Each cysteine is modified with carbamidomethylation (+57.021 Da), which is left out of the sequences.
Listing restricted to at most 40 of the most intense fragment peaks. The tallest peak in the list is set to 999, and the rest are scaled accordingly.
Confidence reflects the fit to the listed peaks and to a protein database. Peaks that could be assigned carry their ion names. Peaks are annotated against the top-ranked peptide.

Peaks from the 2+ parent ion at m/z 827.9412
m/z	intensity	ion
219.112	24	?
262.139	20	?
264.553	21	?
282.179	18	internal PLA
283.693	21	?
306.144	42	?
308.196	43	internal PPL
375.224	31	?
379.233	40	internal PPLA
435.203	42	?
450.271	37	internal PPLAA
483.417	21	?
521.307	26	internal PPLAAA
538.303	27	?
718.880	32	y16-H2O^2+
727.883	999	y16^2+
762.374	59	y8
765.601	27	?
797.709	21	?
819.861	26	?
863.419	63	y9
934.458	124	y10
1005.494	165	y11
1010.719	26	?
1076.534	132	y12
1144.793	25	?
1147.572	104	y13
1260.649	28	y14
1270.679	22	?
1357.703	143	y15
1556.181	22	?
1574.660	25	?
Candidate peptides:
* ISPPLAAAATGTTGPSSR | 99%
Modifications: none
Monoisotopic mass: 1653.8686 Da
Matched intensity: 82%
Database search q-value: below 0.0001
Protein's organism: Chaetomium thermophilum
Observed mass: 1653.868 Da
Order not fixed by the main ion series: I1-S2, G11-R18

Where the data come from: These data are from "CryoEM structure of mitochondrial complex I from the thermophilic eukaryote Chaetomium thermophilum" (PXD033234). Sample origin: Thermochaetoides thermophila. Recorded for this sample: material: purified mitochondrial complex I. The digest was prepared with trypsin. How were the spectra acquired? On Orbitrap Fusion Lumos, using HCD.